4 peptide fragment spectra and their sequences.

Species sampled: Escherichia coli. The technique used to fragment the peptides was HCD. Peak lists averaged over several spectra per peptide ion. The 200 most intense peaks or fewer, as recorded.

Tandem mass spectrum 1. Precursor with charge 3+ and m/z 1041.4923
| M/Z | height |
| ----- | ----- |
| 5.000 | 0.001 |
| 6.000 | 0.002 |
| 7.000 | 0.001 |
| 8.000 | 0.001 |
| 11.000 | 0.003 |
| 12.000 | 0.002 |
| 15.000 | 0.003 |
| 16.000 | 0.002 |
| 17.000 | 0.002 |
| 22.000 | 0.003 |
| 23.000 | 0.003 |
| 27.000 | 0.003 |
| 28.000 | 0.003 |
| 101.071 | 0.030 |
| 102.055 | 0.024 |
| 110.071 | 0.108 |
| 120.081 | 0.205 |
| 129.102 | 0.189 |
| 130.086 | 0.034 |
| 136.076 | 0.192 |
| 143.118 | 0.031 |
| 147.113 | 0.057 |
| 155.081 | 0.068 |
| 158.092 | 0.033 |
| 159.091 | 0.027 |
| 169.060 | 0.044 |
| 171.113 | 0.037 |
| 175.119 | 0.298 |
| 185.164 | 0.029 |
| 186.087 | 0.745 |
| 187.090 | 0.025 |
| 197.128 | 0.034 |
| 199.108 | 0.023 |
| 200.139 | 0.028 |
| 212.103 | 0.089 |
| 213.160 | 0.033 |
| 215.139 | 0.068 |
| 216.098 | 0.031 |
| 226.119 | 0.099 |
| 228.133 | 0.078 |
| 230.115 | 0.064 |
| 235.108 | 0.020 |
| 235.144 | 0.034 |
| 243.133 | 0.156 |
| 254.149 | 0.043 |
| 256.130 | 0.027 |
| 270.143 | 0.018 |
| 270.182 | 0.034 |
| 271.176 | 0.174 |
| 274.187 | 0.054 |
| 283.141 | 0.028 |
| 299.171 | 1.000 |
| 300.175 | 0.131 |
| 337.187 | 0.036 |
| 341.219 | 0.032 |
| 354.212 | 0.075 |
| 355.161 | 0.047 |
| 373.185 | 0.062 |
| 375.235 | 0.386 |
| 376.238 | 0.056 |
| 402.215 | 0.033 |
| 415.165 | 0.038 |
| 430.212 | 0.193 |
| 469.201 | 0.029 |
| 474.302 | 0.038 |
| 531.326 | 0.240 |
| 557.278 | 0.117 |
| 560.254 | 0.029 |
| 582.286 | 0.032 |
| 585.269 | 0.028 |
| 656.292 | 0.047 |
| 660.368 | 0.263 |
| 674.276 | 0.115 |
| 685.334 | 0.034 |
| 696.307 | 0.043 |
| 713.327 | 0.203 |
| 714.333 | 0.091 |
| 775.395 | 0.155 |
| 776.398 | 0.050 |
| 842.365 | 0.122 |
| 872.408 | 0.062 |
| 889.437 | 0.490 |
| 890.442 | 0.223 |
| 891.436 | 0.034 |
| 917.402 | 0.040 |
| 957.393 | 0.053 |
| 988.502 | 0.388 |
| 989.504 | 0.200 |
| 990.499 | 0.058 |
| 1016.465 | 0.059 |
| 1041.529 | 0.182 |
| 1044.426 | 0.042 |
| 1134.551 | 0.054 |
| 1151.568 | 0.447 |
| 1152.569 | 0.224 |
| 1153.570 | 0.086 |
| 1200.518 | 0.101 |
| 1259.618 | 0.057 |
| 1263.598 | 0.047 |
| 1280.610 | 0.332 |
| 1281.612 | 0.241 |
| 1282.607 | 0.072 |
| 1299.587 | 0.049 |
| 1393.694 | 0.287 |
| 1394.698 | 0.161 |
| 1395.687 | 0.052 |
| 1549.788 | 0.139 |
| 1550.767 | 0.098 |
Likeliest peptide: AN(+0.98)IMPGEPGFAADDSVGVLEYVNDEGVTVR (prob. 90%)
Elemental formula: C135H208N34O49S; Theoretical neutral mass: 3121.4550 Da; Protein: Uncharacterized oxidoreductase YhhX (yhhX, P46853)
Ions assigned:
ion	m/z
y1	175.119
y2	274.187
y3	375.235
y4	474.302
y5	531.326
y6	660.368
y7	775.395
y8	889.437
y9	988.502
y10	1151.568
y11	1280.610
y12	1393.694
y14	1549.788
b6	585.269
y1-NH3	158.092
y8-NH3	872.408
y10-NH3	1134.551
b2-H2O	169.060
b7-H2O	696.307
a6	557.278
int(PG)	155.081
int(VL-CO)	185.164
int(VL)	213.160
int(LE-CO)	215.139
int(LE)	243.133
int(GVL)	270.182
int(PGFA)	373.185
int(MPGE)	415.165
imm. E	102.055
imm. F	120.081
imm. Y	136.076
y3 isotope	376.238
y7 isotope	776.398
y8 isotope	890.442
y8 2nd isotope	891.436
y9 isotope	989.504
y9 2nd isotope	990.499
y10 isotope	1152.569
y10 2nd isotope	1153.570
y11 isotope	1281.612
y11 2nd isotope	1282.607
y12 isotope	1394.698
y12 2nd isotope	1395.687
y14 isotope	1550.767

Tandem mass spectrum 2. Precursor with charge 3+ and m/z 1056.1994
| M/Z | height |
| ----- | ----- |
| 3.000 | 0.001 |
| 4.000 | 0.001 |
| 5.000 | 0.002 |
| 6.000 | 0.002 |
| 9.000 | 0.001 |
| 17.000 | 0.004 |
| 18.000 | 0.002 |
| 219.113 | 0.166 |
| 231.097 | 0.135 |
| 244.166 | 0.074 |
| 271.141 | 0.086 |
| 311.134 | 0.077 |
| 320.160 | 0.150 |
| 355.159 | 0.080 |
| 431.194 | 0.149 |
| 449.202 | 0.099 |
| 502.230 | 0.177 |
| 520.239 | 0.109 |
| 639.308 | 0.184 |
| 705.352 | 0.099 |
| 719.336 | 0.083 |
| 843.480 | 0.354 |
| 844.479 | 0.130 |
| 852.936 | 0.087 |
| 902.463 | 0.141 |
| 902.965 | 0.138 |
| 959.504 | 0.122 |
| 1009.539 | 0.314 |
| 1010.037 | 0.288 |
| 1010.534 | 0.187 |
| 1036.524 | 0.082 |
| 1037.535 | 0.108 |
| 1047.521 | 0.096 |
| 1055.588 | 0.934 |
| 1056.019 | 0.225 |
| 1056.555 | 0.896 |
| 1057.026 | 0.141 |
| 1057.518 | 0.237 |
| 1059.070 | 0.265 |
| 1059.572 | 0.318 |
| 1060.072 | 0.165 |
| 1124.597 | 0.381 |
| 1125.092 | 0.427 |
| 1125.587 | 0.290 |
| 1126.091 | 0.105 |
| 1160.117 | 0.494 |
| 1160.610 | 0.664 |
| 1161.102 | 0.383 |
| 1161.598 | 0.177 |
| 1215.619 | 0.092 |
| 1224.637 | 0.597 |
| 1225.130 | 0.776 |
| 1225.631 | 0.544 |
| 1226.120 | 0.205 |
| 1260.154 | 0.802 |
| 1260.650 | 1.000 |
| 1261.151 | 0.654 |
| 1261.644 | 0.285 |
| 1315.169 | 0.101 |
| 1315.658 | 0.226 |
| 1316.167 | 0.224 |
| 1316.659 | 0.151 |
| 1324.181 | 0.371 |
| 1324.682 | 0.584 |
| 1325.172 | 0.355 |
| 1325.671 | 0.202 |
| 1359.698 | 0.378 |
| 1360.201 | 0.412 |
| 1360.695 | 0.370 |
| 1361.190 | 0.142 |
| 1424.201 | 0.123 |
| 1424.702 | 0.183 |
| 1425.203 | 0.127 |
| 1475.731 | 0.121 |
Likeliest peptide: AFTEAQAEAMVTIVFSAGAEALDVGVEQRR (prob. 90%)
Elemental formula: C137H220N38O46S; Theoretical neutral mass: 3165.5765 Da; Protein: HTH-type transcriptional repressor FabR (fabR, P0ACU5)
Ions assigned:
ion	m/z
y7	843.480
y16++	852.936
y17++	902.463
y19++	1009.539
y20++	1059.070
y21++	1124.597
y22++	1160.117
y23++	1224.637
y24++	1260.154
y25++	1324.181
y26++	1359.698
b2	219.113
b3	320.160
b4	449.202
b5	520.239
b7	719.336
y23-H2O++	1215.619
y25-H2O++	1315.169
y25-NH3++	1315.658
b4-H2O	431.194
b5-H2O	502.230
int(TE)	231.097
int(AQA)	271.141
y7 isotope	844.479
y17++ isotope	902.965
y19++ isotope	1010.037
y19++ 2nd isotope	1010.534
y20++ isotope	1059.572
y20++ 2nd isotope	1060.072
y21++ isotope	1125.092
y21++ 2nd isotope	1125.587
y21++ 3rd isotope	1126.091
y22++ isotope	1160.610
y22++ 2nd isotope	1161.102
y22++ 3rd isotope	1161.598
y23++ isotope	1225.130
y23++ 2nd isotope	1225.631
y23++ 3rd isotope	1226.120
y24++ isotope	1260.650
y24++ 2nd isotope	1261.151
y24++ 3rd isotope	1261.644
y25-NH3++ isotope	1316.167
y25-NH3++ 2nd isotope	1316.659
y25++ isotope	1324.682
y25++ 2nd isotope	1325.172
y25++ 3rd isotope	1325.671
y26++ isotope	1360.201
y26++ 2nd isotope	1360.695
y26++ 3rd isotope	1361.190

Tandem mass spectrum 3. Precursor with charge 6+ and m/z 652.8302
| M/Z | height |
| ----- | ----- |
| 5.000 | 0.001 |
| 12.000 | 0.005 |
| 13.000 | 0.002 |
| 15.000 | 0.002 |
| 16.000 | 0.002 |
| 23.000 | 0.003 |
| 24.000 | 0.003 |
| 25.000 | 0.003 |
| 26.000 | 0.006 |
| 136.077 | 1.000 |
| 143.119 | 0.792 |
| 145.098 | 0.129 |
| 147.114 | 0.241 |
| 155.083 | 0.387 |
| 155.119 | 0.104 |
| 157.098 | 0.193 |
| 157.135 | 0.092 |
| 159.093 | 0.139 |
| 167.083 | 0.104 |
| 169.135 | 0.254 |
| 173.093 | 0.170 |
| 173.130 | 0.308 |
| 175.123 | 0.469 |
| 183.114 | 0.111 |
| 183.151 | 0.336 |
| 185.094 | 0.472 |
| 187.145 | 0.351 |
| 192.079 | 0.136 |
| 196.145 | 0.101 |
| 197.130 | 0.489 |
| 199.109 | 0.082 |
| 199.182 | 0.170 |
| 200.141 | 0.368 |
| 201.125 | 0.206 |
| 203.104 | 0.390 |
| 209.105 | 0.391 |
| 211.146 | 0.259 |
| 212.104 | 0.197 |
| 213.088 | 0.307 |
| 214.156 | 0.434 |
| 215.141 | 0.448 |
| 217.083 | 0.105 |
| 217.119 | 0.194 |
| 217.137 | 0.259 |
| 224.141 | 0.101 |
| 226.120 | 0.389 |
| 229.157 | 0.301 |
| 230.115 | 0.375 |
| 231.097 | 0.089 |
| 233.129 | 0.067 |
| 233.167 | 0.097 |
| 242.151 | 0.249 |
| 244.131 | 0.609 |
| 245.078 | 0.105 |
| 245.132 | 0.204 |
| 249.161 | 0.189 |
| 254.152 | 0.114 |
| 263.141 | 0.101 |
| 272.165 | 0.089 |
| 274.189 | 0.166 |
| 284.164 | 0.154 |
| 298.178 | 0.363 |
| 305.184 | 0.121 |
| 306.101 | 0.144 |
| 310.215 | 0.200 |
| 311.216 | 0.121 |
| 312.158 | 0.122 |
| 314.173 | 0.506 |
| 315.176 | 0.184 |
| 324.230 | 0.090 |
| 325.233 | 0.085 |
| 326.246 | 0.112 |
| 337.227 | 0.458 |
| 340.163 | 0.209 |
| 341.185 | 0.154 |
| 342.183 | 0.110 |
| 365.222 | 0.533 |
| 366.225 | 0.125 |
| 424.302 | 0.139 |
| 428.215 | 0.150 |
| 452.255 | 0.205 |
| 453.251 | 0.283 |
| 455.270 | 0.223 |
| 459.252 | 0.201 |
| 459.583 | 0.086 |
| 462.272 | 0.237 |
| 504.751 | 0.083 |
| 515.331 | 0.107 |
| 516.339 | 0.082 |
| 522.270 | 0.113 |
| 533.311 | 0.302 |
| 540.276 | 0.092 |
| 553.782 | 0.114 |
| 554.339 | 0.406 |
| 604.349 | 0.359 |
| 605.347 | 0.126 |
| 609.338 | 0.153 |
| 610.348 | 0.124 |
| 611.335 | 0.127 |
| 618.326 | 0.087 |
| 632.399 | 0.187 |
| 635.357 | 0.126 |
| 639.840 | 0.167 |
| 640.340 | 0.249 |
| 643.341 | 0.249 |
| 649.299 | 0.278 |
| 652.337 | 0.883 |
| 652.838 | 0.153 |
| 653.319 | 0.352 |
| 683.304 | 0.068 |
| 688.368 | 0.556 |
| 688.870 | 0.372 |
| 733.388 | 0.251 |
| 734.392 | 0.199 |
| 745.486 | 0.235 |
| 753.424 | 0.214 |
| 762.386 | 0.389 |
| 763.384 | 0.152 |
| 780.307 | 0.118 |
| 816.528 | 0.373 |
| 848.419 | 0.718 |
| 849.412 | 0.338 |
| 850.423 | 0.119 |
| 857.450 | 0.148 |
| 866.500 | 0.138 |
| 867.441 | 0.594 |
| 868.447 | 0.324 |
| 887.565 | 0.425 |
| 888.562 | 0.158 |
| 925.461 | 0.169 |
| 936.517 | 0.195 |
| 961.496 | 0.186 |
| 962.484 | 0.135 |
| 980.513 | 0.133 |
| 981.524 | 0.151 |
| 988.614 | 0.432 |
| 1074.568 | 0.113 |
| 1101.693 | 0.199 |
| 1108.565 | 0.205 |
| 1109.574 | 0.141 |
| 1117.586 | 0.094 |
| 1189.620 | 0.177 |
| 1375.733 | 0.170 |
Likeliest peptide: AHPDVELYTASIDQGLNEHGYIIPGLGDAGDKIFGTK (prob. 90%)
Elemental formula: C175H267N45O57; Theoretical neutral mass: 3910.9377 Da; Protein: Uracil phosphoribosyltransferase (upp, P0A8F0)
Ions assigned:
ion	m/z
y1	147.114
y3	305.184
y4	452.255
y9	936.517
y11	1108.565
y12++	611.335
y13++	639.840
y14	1375.733
y14++	688.368
y14+++	459.252
b2	209.105
b6	649.299
b7	762.386
b8	925.461
b9-H2O++	504.751
b10-H2O++	540.276
a7	734.392
precursor^6	652.838
int(ASI-H2O)	254.152
int(ASI)	272.165
int(PDV)	312.158
int(IIP)	324.230
imm. Y	136.077
y14+++ isotope	459.583
y13++ isotope	640.340
y14++ isotope	688.870
b7 isotope	763.384
y11 isotope	1109.574

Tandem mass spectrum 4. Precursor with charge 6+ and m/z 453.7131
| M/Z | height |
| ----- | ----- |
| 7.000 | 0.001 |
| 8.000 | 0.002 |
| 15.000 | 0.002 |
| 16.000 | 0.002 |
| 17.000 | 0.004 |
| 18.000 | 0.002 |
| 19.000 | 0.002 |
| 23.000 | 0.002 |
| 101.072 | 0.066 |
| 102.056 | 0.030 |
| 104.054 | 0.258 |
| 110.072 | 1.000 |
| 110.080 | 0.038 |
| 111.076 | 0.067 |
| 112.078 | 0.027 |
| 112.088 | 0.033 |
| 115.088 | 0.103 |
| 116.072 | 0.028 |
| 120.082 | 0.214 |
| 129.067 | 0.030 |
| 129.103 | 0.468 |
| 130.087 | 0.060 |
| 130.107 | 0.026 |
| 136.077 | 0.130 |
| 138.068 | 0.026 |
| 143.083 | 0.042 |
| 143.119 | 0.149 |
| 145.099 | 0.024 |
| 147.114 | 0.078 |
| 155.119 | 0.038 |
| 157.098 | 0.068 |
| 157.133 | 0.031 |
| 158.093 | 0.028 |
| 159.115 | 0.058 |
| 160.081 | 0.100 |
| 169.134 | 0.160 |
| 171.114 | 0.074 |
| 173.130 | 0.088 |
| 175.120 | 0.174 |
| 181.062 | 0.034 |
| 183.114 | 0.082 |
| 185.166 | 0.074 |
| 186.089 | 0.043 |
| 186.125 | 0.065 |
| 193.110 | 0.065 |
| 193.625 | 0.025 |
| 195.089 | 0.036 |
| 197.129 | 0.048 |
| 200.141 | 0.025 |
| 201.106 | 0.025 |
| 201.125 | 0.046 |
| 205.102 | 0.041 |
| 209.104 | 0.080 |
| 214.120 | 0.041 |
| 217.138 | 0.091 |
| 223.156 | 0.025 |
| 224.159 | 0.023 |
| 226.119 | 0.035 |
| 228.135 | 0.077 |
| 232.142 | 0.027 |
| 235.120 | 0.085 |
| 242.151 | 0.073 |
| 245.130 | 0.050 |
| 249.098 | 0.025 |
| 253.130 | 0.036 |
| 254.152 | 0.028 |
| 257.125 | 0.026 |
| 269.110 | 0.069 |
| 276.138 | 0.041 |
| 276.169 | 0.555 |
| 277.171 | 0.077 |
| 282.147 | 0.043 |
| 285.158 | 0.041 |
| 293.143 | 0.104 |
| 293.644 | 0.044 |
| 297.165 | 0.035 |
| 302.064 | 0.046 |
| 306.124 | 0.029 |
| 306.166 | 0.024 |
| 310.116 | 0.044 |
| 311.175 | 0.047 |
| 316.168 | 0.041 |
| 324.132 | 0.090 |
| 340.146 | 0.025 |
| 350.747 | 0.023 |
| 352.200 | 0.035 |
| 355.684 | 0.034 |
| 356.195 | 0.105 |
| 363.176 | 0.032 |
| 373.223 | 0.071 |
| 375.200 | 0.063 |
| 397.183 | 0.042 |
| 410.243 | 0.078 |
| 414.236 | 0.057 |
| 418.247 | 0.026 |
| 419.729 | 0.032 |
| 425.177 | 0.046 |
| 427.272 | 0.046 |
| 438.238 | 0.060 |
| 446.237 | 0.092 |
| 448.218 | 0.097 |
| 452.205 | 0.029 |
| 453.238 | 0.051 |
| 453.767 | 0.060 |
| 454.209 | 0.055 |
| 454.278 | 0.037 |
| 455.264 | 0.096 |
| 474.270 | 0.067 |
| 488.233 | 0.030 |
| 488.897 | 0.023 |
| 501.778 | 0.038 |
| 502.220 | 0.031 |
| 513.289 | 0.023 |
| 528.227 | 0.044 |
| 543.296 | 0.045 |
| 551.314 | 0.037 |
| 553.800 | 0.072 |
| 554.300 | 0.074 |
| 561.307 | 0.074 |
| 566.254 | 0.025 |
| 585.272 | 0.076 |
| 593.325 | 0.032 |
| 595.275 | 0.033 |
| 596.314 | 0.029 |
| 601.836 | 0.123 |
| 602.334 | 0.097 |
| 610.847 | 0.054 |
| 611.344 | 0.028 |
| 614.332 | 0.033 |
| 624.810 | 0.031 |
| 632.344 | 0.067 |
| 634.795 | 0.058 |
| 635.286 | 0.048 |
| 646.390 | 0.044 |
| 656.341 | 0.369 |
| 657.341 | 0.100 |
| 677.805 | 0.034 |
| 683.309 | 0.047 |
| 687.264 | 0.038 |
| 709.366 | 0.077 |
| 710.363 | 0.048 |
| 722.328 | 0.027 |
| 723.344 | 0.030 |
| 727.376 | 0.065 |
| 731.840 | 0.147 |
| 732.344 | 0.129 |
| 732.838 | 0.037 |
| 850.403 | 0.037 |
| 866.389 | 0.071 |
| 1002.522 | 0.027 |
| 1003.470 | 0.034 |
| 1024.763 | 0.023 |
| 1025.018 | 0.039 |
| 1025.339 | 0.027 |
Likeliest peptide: AGLN(+0.98)VLMTDAHMPPHQHGSHHGDTR (prob. 90%)
Elemental formula: C113H173N39O36S2; Theoretical neutral mass: 2716.2347 Da; Protein: N-methyl-L-tryptophan oxidase (solA, P40874)
Ions assigned:
ion	m/z
y1	175.120
y2	276.169
y4	448.218
y5	585.272
y5++	293.143
y6	722.328
y8	866.389
y9	1003.470
y9++	502.220
y10++	566.254
y11++	634.795
y12++	683.309
y13++	731.840
y13+++	488.233
b2	129.067
b3	242.151
y1-NH3	158.093
y8-NH3++	425.177
y13-NH3++	723.344
b4-NH3	340.146
b5-H2O	438.238
b6-H2O	551.314
a2	101.072
int(HGD)	310.116
int(DAH)	324.132
int(PHQ)	363.176
imm. M	104.054
imm. H	110.072
imm. R-NH3	112.088
imm. H isotope	111.076
y2 isotope	277.171
y5++ isotope	293.644
y11++ isotope	635.286
y13++ isotope	732.344
y13++ 2nd isotope	732.838